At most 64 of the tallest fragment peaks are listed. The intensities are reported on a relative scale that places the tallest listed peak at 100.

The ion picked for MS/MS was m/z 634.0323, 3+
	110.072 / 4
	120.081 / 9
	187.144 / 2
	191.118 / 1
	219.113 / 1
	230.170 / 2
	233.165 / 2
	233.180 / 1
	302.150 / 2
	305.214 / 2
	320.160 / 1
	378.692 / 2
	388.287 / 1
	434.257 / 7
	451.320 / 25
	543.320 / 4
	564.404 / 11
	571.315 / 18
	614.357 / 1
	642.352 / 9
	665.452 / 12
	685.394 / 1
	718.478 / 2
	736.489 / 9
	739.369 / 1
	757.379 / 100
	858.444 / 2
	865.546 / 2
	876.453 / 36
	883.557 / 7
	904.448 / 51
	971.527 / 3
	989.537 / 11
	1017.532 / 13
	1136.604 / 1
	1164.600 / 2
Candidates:
#1 (tmtpro)-EHADFIFATIK(tmtpro) (confident, 99%)
Mods: a TMTpro tag on the N-terminus and a TMTpro tag on K11 | Calculated monoisotopic mass: 1899.0751 Da | Cleavages seen: 10 of 10 | Taxon: Python bivittatus | Residues whose order the peaks leave open: none
Annotation: Imm-H (110.072), Imm-F (120.081), internal FA-28 (191.118), internal FA (219.113), internal FAT-18 (302.150), cleaved tag (305.214), internal FAT (320.160), b1 (434.257), y1 (451.320), a2 (543.320), y2 (564.404), b2 (571.315), a3 (614.357), b3 (642.352), y3 (665.452), y4-18 (718.478), y4 (736.489), b4-18 (739.369), b4 (757.379), y5-18 (865.546), a5 (876.453), y5 (883.557), b5 (904.448), a6 (989.537), b6 (1017.532), a7 (1136.604), b7 (1164.600)

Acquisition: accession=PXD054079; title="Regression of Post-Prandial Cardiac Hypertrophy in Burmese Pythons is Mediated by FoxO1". The sample under study is from Python bivittatus. Recorded for this sample: material: heart ventricle tissue; mixed: pooled feeding timepoints (TMT multiplex). Proteolysis: trypsin. The peptides were measured on Q Exactive HF-X. Fragment m/z values are singly charged equivalents where a charge could be assigned, and as recorded otherwise.